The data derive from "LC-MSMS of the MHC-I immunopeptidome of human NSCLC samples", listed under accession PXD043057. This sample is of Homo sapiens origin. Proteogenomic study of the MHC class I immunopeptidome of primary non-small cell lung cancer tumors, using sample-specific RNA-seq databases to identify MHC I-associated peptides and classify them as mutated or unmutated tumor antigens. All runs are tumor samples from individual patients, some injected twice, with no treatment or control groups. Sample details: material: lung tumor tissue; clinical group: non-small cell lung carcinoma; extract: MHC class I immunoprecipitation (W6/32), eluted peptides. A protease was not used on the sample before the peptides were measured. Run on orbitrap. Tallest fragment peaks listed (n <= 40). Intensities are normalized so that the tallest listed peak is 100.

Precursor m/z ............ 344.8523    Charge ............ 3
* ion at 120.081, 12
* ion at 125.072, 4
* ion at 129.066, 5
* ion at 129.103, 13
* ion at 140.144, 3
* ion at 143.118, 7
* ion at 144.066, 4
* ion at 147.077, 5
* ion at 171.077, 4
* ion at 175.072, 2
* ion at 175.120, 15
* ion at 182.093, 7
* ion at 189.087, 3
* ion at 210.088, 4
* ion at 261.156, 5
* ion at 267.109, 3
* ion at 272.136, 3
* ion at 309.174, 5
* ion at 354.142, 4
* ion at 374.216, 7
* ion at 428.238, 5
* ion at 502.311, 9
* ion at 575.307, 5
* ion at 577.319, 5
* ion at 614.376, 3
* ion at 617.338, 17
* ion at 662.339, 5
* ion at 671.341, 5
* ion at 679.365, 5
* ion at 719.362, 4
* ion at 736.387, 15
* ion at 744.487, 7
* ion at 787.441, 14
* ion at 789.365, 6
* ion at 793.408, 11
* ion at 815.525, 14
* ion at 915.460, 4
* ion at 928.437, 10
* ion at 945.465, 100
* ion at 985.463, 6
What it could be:
* SSAGLDKAQR [99%]
Modifications: none; Chemical formula: C41H73N15O16; Error: -0.9 ppm; Explained intensity: 20%; Bond coverage: 6 of 9; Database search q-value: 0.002; Protein: Fos-related antigen 2 (FOSL2, P15408); Location: 234-243; Measured neutral mass: 1031.535 Da; Stretches of unproven order: G4-L5, A8-Q9
Fragment ions: y5 = 617.338; y1 = 175.120; y7 = 787.441; y4 = 502.311; y3 = 374.216; a2 = 147.077; y5(2+) = 309.174; b2 = 175.072